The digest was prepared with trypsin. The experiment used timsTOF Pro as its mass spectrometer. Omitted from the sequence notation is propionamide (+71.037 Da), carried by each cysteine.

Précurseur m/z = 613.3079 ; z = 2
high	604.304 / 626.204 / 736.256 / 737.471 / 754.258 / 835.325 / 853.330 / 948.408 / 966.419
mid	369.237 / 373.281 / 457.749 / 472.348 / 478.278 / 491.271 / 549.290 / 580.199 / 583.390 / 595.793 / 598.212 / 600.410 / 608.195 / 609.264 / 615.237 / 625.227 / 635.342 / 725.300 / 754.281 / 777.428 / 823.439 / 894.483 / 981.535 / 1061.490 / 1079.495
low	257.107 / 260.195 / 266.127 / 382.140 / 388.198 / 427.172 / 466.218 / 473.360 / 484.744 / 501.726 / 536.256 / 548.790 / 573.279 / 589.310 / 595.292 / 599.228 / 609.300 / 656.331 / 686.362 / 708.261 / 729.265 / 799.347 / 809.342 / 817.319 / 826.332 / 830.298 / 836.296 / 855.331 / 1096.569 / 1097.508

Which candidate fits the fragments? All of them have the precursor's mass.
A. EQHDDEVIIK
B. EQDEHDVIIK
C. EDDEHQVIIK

EDDEHQVIIK, candidate C. The b and y ion matches total 11 for A, 10 for B and 16 for C.

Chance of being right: 99%
Peak assignments: 260.195 -> y2; 373.281 -> y3; 472.348 -> y4; 600.410 -> y5; 737.471 -> y6; 369.237 -> y6(2+); 981.535 -> y8; 491.271 -> y8(2+); 1096.569 -> y9; 548.790 -> y9(2+); 626.204 -> b5; 754.258 -> b6; 853.330 -> b7; 427.172 -> b7(2+); 966.419 -> b8; 1079.495 -> b9; 583.390 -> y5-NH3; 608.195 -> b5-H2O; 736.256 -> b6-H2O; 835.325 -> b7-H2O; 836.296 -> b7-NH3; 948.408 -> b8-H2O; 1061.490 -> b9-H2O; 598.212 -> a5; 604.304 -> p-H2O(2+); 266.127 -> HQ internal; 478.278 -> HQVI internal